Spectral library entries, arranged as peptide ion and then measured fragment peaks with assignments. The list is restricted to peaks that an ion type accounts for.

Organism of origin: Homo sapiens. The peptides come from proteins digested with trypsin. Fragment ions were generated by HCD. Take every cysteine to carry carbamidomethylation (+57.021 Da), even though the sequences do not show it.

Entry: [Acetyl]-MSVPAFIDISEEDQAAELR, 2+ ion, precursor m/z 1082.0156
120.0815 <13> "imm F"
141.1031 <6> "internal-PA-CO"
169.0977 <31> "internal-PA"
174.0591 <13> "b1"
175.1194 <20> "y1"
201.1234 <6> "internal-IS"
243.0809 <28> "b2-H2O"
261.0908 <37> "b2"
284.1626 <3> "internal-SVP"
288.2035 <28> "y2"
316.1674 <58> "internal-PAF"
332.1646 <8> "a3"
342.1477 <49> "b3-H2O"
360.1607 <29> "b3"
376.1866 <5> "internal-FID"
417.2468 <21> "y3"
429.2485 <29> "internal-PAFI"
457.2102 <5> "b4"
488.2840 <13> "y4"
528.2484 <12> "b5"
544.2788 <74> "internal-PAFID"
559.3218 <14> "y5"
657.3609 <13> "internal-PAFIDI"
675.3181 <17> "b6"
687.3771 <28> "y6"
802.4064 <23> "y7"
902.4419 <45> "y16++"
931.4514 <24> "y8"
1147.5289 <99> "y10"
1260.6119 <38> "y11"
1357.6295 <6> "y12-H2O"
1375.6376 <97> "y12"
1488.7122 <61> "y13"
1706.8278 <6> "y15"
1803.8818 <100> "y16"
Confidence: almost certain

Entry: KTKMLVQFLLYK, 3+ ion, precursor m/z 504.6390
120.0809 <34> "imm F"
129.1022 <100> "y1-H2O"
130.0863 <41> "y1-NH3"
136.0756 <49> "imm Y"
147.1127 <52> "y1"
199.1798 <7> "internal-LL-CO"
212.1391 <7> "b2-H2O"
217.1367 <8> "internal-ML-CO"
227.1751 <9> "internal-LL"
228.1343 <13> "internal-VQ"
230.1497 <17> "b2"
233.1646 <15> "internal-FL-CO"
245.1309 <7> "internal-ML"
248.1390 <6> "internal-QF-CO"
261.1596 <30> "internal-FL"
276.1340 <14> "internal-QF"
292.1643 <16> "y2-H2O"
293.1760 <6> "b5-NH3++"
310.1756 <97> "y2"
341.2169 <8> "b3-NH3"
342.7120 <6> "b6-NH3++"
343.1793 <5> "internal-TKM-H2O"
344.1976 <6> "internal-MLV"
351.2225 <9> "b6++"
358.2435 <5> "b3"
361.1870 <10> "internal-TKM"
374.2437 <18> "internal-FLL"
389.2188 <26> "internal-QFL"
406.7428 <6> "b7-NH3++"
423.2596 <58> "y3"
471.2731 <13> "b4-H2O"
480.2755 <7> "b8-NH3++"
488.2844 <5> "internal-LVQF"
489.2857 <11> "b4"
498.9621 <19> "parent-NH3+++"
499.2976 <23> "parent-NH3+++ iso1"
536.3437 <48> "y4"
536.8179 <5> "b9-NH3++"
584.3619 <10> "b5-H2O"
602.3711 <24> "b5"
641.8813 <5> "y10++"
642.3847 <5> "y10++ iso1"
683.4117 <86> "y5"
683.8984 <5> "y11-NH3++"
692.4030 <10> "y11++"
701.4368 <19> "b6"
794.4443 <48> "y6-NH3"
811.4698 <61> "y6"
829.4980 <5> "b7"
910.5403 <22> "y7"
976.5703 <6> "b8"
1023.6147 <10> "y8"
1089.6522 <5> "b9"
1154.6643 <15> "y9"
Confidence: almost certain

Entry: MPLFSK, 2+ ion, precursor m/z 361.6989
120.0809 <21> "imm F"
129.1024 <59> "y1-H2O"
130.0864 <23> "y1-NH3"
147.1129 <36> "y1"
183.1494 <69> "internal-PL-CO"
201.1054 <7> "a2"
207.1125 <6> "internal-FS-CO"
211.1441 <88> "internal-PL"
216.1342 <20> "y2-H2O"
233.1647 <9> "internal-LF-CO"
234.1449 <62> "y2"
235.1079 <14> "internal-FS"
261.1592 <8> "internal-LF"
296.1790 <36> "y5++"
314.1912 <1> "a3"
324.1703 <1> "b3-H2O"
330.1827 <3> "internal-LFS-H2O"
342.1846 <7> "b3"
348.1918 <3> "internal-LFS"
358.2124 <33> "internal-PLF"
381.2132 <100> "y3"
445.2448 <13> "internal-PLFS"
476.2882 <2> "y4-H2O"
494.2982 <48> "y4"
573.3378 <13> "y5-H2O"
591.3502 <83> "y5"
Confidence: almost certain